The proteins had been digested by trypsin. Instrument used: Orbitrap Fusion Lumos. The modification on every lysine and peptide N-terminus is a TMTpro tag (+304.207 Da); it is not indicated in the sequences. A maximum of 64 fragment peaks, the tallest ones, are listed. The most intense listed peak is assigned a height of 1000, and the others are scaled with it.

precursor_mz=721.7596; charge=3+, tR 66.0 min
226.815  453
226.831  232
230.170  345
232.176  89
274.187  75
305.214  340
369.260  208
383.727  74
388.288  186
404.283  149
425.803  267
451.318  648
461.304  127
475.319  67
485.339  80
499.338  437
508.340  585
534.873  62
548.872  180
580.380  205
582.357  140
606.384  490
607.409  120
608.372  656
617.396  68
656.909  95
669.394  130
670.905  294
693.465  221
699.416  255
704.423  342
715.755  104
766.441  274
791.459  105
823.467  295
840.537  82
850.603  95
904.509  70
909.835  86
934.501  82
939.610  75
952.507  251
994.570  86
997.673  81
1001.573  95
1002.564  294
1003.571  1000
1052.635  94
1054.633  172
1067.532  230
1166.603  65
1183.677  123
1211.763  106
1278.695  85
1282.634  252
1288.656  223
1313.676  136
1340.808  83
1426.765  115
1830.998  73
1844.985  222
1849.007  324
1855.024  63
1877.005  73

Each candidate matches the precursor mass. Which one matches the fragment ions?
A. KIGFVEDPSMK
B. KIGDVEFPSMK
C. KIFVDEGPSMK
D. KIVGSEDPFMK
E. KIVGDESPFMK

C: KIFVDEGPSMK. Matched b and y ions: 12 for A, 12 for B, 23 for C, 9 for D and 9 for E.

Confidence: 99%
Identified fragments: y1 at 451.318, y2 at 582.357, y3 at 669.394, y4 at 766.441, y4++ at 383.727, y5 at 823.467, y6 at 952.507, y7 at 1067.532, y8 at 1166.603, y9 at 1313.676, y10 at 1426.765, b1++ at 369.260, b2 at 850.603, b2++ at 425.803, b3 at 997.673, b3++ at 499.338, b4++ at 548.872, b5 at 1211.763, b5++ at 606.384, b6 at 1340.808, b6++ at 670.905, b7++ at 699.416, b9++ at 791.459, y6-H2O at 934.501, parent-H2O+++ at 715.755, whole tag at 305.214